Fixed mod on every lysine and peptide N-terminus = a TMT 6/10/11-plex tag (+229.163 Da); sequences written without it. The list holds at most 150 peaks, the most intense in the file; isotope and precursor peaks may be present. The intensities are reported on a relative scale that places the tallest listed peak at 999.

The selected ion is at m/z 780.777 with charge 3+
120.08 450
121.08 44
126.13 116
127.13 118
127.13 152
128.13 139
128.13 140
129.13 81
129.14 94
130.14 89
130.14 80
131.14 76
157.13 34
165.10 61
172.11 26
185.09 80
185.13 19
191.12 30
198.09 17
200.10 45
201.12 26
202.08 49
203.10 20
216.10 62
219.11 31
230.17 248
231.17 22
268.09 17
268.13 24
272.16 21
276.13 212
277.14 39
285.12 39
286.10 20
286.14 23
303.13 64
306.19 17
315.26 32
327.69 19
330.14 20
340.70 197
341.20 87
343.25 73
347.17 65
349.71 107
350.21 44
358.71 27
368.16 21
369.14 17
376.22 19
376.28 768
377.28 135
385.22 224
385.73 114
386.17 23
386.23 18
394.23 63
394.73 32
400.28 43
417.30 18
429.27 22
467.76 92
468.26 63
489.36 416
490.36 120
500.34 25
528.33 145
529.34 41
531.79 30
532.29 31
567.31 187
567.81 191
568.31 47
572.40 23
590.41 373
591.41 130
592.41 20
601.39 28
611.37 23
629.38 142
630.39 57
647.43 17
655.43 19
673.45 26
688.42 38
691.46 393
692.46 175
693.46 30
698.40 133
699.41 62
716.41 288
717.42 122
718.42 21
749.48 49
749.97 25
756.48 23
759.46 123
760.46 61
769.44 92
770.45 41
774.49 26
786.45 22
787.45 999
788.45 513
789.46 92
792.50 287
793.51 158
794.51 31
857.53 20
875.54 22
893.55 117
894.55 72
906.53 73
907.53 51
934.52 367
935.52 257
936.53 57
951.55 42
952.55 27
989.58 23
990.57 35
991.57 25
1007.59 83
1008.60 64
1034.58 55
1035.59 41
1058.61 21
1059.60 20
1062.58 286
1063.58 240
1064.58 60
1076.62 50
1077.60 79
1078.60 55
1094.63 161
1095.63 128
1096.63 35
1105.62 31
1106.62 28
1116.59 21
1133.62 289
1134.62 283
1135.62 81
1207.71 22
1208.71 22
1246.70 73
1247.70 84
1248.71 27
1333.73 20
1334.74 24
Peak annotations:
- imm F, 120.08
- imm F 13C, 121.08
- reporter ion, 126.13
- reporter ion, 127.13
- reporter ion, 127.13
- reporter ion, 128.13
- reporter ion, 128.13
- reporter ion, 129.13
- reporter ion, 129.14
- reporter ion, 130.14
- reporter ion, 130.14
- reporter ion, 131.14
- int. AI-28, 157.13
- int. QA-28, 172.11
- int. TT-18, 185.09
- int. AI, 185.13
- int. AF-28, 191.12
- int. NT-18, 198.09
- int. QA, 200.10
- int. IS, 201.12
- int. SN, 202.08
- int. TT, 203.10
- int. NT, 216.10
- int. AF, 219.11
- intact tag, 230.17
- intact tag 13C, 231.17
- int. AIS, 272.16
- int. FQ, 276.13
- int. FQ 13C, 277.14
- int. SNT-18, 285.12
- int. SNT, 303.13
- a1, 315.26
- b1, 343.25
- int. AFQ, 347.17
- y1, 376.28
- y1 13C, 377.28
- b2, 400.28
- y2, 489.36
- y2 13C, 490.36
- a3, 500.34
- b3, 528.33
- b3 13C, 529.34
- y3-18, 572.40
- y3, 590.41
- y3 13C, 591.41
- y3 13C2, 592.41
- a4, 601.39
- b4-18, 611.37
- b4, 629.38
- b4 13C, 630.39
- y4-18, 673.45
- a5, 688.42
- y4, 691.46
- y4 13C, 692.46
- y4 13C2, 693.46
- b5-18, 698.40
- b5-18 13C, 699.41
- b5, 716.41
- b5 13C, 717.42
- b5 13C2, 718.42
- a6, 759.46
- a6 13C, 760.46
- b6-18, 769.44
- b6-18 13C, 770.45
- y5-18, 774.49
- b6, 787.45
- b6 13C, 788.45
- b6 13C2, 789.46
- y5, 792.50
- y5 13C, 793.51
- y5 13C2, 794.51
- y6-18, 875.54
- y6, 893.55
- y6 13C, 894.55
- a7, 906.53
- a7 13C, 907.53
- b7, 934.52
- b7 13C, 935.52
- b7 13C2, 936.53
- y7-18, 989.58
- y7-17, 990.57
- y7-17 13C, 991.57
- y7, 1007.59
- y7 13C, 1008.60
- a8, 1034.58
- a8 13C, 1035.59
- b8, 1062.58
- b8 13C, 1063.58
- b8 13C2, 1064.58
- y8-18, 1076.62
- y8-17, 1077.60
- y8-17 13C, 1078.60
- y8, 1094.63
- y8 13C, 1095.63
- y8 13C2, 1096.63
- a9, 1105.62
- a9 13C, 1106.62
- b9-17, 1116.59
- b9, 1133.62
- b9 13C, 1134.62
- b9 13C2, 1135.62
- y9, 1207.71
- y9 13C, 1208.71
- b10, 1246.70
- b10 13C, 1247.70
- b10 13C2, 1248.71
- b11, 1333.73
- b11 13C, 1334.74
Potential peptides:
1) LGQTSAFQAISNTTTTIK: 99%
Chemical formula: C97[13C]8H176N24[15N]2O33

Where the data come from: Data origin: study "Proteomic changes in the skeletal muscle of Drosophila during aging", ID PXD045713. Material from Drosophila melanogaster was analysed. The sample: run type: fraction series; strain: w1118; material: thorax (skeletal muscle), male; mixed conditions: age 1 week and 8 weeks; fraction: 7. enzyme=trypsin. The spectra come from Orbitrap Fusion, and fragmentation was by HCD.